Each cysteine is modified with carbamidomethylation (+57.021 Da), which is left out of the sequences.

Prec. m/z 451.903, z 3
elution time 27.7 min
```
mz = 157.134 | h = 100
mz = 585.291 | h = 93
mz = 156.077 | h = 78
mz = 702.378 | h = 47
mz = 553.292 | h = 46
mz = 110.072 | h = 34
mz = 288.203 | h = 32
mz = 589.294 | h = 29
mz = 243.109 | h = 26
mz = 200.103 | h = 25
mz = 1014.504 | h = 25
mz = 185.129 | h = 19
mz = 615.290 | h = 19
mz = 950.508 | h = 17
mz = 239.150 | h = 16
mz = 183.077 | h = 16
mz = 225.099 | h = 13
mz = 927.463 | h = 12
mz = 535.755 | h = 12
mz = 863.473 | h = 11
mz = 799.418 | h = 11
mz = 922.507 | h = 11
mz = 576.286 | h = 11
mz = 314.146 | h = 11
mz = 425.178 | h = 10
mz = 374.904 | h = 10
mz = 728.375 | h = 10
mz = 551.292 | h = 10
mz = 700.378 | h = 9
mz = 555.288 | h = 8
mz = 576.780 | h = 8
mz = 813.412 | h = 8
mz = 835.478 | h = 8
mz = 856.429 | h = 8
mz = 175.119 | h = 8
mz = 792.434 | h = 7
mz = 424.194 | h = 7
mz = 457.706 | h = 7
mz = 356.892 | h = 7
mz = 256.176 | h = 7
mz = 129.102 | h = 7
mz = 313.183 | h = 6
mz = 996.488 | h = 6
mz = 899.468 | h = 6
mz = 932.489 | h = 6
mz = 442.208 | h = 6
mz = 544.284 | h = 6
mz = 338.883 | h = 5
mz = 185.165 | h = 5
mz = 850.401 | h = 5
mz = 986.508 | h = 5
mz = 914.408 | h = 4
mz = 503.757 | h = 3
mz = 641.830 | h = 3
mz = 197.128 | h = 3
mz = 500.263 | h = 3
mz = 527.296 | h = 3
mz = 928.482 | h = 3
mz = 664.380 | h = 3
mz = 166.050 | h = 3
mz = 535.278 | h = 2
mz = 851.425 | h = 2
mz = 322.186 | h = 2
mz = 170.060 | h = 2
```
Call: AIVRPM(ox)DIQASH, probability 99%
Modifications: oxidation on M6; Elemental formula: C57H96N18O18S; Intensity explained: 58%; Protein match: Gastrin-releasing peptide receptor (GRPR, P30550); Protein positions: 141-152; Neutral mass: 1352.687 Da
Fragment matches: 110.072 immonium H; 156.077 y1+; 157.134 a2+; 185.129 b2+; 200.103 int. QA; 225.099 y2-H2O+; 243.109 y2+; 256.176 int. VR; 314.146 y3+; 424.194 y4-H2O+; 425.178 y4-NH3+; 442.208 y4+; 457.706 y8++; 500.263 int. VRPM(ox); 503.757 y9-CH4SO++; 535.755 y9++; 553.292 y10-CH4SO++; 555.288 y5+; 576.286 y10-H2O++; 576.780 y10-NH3++; 585.291 y10++; 641.830 y11++; 799.418 b7+; 850.401 y8-CH4SO+; 914.408 y8+

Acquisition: Source species: Homo sapiens. Frag. method: HCD.